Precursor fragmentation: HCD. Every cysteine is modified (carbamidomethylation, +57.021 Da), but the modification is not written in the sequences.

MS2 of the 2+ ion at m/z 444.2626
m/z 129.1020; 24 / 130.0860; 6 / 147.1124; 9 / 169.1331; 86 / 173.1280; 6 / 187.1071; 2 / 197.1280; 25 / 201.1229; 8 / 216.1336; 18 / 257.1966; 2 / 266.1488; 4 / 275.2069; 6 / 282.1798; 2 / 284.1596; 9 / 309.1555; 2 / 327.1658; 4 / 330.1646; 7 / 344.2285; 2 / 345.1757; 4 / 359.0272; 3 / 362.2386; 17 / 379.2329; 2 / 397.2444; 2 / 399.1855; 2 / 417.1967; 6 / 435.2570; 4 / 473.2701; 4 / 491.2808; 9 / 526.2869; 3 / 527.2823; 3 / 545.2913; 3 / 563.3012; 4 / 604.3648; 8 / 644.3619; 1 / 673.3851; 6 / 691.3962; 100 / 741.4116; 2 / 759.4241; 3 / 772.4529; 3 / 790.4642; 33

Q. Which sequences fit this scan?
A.
1. PVSLESKK (99%)

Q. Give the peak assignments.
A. [(147.1124, "y1 +K"), (275.2069, "y2 +K"), (362.2386, "y3 +S"), (491.2808, "y4 +E"), (604.3648, "y5 +L"), (691.3962, "y6 +S"), (790.4642, "y7 +V"), (197.1280, "b2 +PV"), (284.1596, "b3 +S"), (397.2444, "b4 +L"), (526.2869, "b5 +E"), (741.4116, "b7 +SK"), (129.1020, "y1-H2O"), (130.0860, "y1-NH3"), (257.1966, "y2-H2O"), (344.2285, "y3-H2O"), (473.2701, "y4-H2O"), (673.3851, "y6-H2O"), (772.4529, "y7-H2O"), (266.1488, "b3-H2O"), (379.2329, "b4-H2O"), (169.1331, "a2"), (435.2570, "precursor-H2O++"), (173.1280, "int. SL-CO"), (187.1071, "int. VS"), (201.1229, "int. SL"), (216.1336, "int. SK"), (327.1658, "int. ESK-H2O"), (330.1646, "int. SLE"), (345.1757, "int. ESK"), (417.1967, "int. SLES")]

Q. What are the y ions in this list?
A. y1, y2, y3, y4, y5, y6 and y7.